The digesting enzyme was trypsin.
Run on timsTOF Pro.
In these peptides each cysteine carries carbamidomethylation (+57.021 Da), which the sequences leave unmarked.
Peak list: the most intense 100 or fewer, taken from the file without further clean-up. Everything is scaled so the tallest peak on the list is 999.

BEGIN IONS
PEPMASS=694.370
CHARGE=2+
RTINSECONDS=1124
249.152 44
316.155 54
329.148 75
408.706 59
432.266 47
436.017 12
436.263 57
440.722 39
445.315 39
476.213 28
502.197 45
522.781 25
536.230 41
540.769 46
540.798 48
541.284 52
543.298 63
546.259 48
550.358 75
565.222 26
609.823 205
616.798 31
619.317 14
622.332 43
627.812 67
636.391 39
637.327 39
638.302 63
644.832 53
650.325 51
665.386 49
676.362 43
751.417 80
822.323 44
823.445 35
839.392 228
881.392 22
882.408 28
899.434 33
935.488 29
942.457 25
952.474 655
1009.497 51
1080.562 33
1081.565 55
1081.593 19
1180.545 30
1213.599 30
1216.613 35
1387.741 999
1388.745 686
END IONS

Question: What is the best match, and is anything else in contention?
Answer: VAHKISDAVYER
Probability correct: 0.99
Runners-up: n/a

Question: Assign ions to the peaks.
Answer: [(637.33, "y(5)"), (839.39, "y(7)"), (952.47, "y(8)"), (1080.56, "y(9)"), (540.80, "y(9) 2+"), (644.83, "y(11) 2+"), (436.26, "b(4)"), (636.39, "b(6)"), (751.42, "b(7)"), (1213.60, "b(11)"), (619.32, "y(5)-H2O")]

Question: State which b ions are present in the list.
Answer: b4, b6, b7 and b11.

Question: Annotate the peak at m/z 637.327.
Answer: Peak at m/z 637.327, assigned y(5): the last 5 residues (AVYER), charge 1+.

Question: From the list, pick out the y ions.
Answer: y5, y7, y8, y9 and y11.

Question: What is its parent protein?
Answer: Tol-Pal system protein TolB (tolB, Q9A3H4), residues 144 to 155.